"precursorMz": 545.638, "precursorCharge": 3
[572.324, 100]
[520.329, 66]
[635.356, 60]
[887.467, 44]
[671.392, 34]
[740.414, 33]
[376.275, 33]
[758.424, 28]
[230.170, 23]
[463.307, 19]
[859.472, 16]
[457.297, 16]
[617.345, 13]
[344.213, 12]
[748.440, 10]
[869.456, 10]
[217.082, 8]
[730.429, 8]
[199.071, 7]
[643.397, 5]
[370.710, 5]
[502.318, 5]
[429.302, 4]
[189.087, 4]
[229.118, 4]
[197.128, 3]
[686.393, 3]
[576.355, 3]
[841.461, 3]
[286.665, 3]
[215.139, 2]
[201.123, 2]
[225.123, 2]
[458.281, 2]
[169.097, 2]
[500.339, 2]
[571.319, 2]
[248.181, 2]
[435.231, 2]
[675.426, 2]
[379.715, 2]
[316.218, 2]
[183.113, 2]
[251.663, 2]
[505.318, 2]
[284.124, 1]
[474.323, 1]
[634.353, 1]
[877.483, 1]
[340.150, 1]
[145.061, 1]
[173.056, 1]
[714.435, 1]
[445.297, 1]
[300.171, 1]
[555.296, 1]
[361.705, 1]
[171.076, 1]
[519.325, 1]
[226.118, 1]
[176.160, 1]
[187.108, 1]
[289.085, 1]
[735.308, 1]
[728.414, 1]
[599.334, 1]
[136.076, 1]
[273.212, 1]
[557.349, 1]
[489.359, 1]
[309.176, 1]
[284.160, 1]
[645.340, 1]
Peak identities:
m/z 376.275: y(1)+
m/z 463.307: y(2)+
m/z 520.329: y(3)+
m/z 635.356: y(4)+
m/z 748.440: y(5)+
m/z 877.483: y(6)+
m/z 344.213: b(1)+
m/z 457.297: b(2)+
m/z 572.324: b(3)+
m/z 671.392: b(4)+
m/z 758.424: b(5)+
m/z 887.467: b(6)+
m/z 445.297: y(2)-H2O+
m/z 502.318: y(3)-H2O+
m/z 251.663: y(3)-H2O++
m/z 617.345: y(4)-H2O+
m/z 309.176: y(4)-H2O++
m/z 730.429: y(5)-H2O+
m/z 859.472: y(6)-H2O+
m/z 555.296: b(3)-NH3+
m/z 740.414: b(5)-H2O+
m/z 869.456: b(6)-H2O+
m/z 316.218: a(1)+
m/z 429.302: a(2)+
m/z 643.397: a(4)+
m/z 145.061: internal GS
m/z 169.097: internal VS-H2O
m/z 173.056: internal DG
m/z 187.108: internal VS
m/z 189.087: internal SE-CO
m/z 199.071: internal SE-H2O
m/z 201.123: internal LD-CO
m/z 217.082: internal SE
m/z 229.118: internal LD
m/z 230.170: tag ion
Proposed peptides: {"[TMT6plex]-NLDVSELDGSK[TMT6plex]": 0.99}
Formula: C64[13C]8H121N15[15N]2O25; Calculated mass: 1633.8929 Da; Share of listed intensity explained: 90%; Bonds covered: 10 of 10; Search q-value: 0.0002; Protein's organism: Drosophila melanogaster; Measured neutral mass: 1633.892 Da; Order taken from the database: none

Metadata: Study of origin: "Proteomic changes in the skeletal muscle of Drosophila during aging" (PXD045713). Organism of origin: Drosophila melanogaster. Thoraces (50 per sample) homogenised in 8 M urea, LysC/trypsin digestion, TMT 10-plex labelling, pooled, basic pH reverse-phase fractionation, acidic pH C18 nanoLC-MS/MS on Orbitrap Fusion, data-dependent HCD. Recorded for this sample: run type: fraction series; strain: w1118; material: thorax (skeletal muscle), male; mixed conditions: age 1 week and 8 weeks; fraction: 9. Proteolytic enzyme: trypsin. The peptide ions were fragmented by HCD; the mass spectrometer was Orbitrap Fusion.